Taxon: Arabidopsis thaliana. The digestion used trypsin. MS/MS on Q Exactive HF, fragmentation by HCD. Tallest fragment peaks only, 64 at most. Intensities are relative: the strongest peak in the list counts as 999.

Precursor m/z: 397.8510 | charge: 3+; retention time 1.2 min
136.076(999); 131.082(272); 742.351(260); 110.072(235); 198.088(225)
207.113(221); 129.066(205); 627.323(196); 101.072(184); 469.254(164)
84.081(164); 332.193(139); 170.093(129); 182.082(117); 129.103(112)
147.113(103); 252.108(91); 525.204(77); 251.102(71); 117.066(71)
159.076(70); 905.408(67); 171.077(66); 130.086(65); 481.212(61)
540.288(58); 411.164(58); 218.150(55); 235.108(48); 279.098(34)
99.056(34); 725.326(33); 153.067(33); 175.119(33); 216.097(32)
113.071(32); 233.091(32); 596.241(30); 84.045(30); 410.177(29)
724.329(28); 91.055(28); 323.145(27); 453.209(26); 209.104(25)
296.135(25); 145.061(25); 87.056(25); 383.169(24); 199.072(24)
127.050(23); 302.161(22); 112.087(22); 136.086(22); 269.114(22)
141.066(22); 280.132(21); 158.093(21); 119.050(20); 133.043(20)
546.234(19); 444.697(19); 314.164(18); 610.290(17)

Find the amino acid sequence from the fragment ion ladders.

Precursor m/z = 397.8510, charge = 3+, neutral mass = 1190.531 Da.

y series (read from the C-terminus; start 19.018, water plus a proton):
y1 147.113: +128.095 = K
y2 218.150: +71.037 = A
y3 332.193: +114.043 = N
y4 469.254: +137.061 = H
y5 540.288: +71.034 = A
y6 627.323: +87.035 = S
y7 742.351: +115.028 = D
y8 905.408: +163.057 = Y
MH+ - last y ion: 286.13 = an unassigned stretch

b series, read from the N-terminus, starting from a proton (1.007):
b ion 129.066: +128.059 = perhaps Q, or A + G (order unknown)
b ion 216.097: +87.031 = S

Across the two ladders, b 216.097 to the complement of y 905.408: 71.04 = A

Result: (128.059 Da)SAYDSAHNAK, incomplete where a mass is shown.

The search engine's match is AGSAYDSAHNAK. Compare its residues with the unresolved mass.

- AG: calculated 128.059, observed 128.059
Calculated mass 1190.532 Da; observed 1190.531 Da.

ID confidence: near certain, 99%
Peak annotations: 136.076 (immonium Y), 131.082 (internal-SA-CO), 742.351 (y7), 110.072 (immonium H), 198.088 (b3-H2O), 207.113 (internal-AY-CO), 129.066 (b2), 627.323 (y6), 101.072 (a2), 469.254 (y4), 84.081 (immonium K-NH3), 332.193 (y3), 129.103 (y1-H2O), 147.113 (y1), 252.108 (internal-HN), 251.102 (internal-YD-CO), 117.066 (internal-GS-CO), 159.076 (internal-SA), 905.408 (y8), 130.086 (y1-NH3), 540.288 (y5), 411.164 (internal-DSAH), 218.150 (y2), 235.108 (internal-AY), 279.098 (internal-YD), 725.326 (y7-NH3), 216.097 (b3), 410.177 (internal-SAHN), 724.329 (y7-H2O), 323.145 (internal-AHN), 453.209 (y8++), 209.104 (internal-AH), 296.135 (internal-SAH), 145.061 (internal-GS), 87.056 (immonium N), 127.050 (internal-GS-H2O), 141.066 (internal-SA-H2O), 444.697 (y8-NH3++), 314.164 (y6++), 610.290 (y6-NH3)